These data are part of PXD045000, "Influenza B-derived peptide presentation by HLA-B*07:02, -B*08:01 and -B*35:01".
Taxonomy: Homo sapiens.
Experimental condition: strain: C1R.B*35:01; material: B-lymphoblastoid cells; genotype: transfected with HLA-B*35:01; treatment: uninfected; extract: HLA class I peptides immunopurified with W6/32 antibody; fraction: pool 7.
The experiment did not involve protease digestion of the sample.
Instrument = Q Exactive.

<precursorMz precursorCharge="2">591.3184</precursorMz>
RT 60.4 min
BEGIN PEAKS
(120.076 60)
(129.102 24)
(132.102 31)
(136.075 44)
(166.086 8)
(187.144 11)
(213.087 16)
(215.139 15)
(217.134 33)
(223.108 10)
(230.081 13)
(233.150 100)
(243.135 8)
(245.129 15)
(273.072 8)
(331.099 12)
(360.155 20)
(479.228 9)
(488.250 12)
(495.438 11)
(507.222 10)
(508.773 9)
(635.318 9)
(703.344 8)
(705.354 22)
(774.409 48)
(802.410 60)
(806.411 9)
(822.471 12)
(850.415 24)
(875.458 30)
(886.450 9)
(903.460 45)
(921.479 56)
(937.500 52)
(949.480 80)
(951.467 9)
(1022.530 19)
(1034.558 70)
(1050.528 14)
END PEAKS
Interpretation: FPDFKSAGVTL
Confidence: high
Next best: none
Mods: none | Elemental formula: C56H84N12O16 | Theoretical neutral mass: 1180.6128 Da | Protein match: DNA methyltransferase 1-associated protein 1 (DMAP1, Q9NPF5) | Location: 312-322 | Residues whose order the peaks leave open: S6-G8
What each peak is:
233.150	y2
949.480	b9
1034.558	y10
921.479	a9
937.500	y9
217.134	a2
132.102	y1
850.415	b8
360.155	b3
1022.530	a10
213.087	internal-PD
215.139	y2-H2O
245.129	b2
1050.528	b10
488.250	internal-PDFK
822.471	y8
507.222	b4
479.228	a4
508.773	y10-H2O(2+)
635.318	b5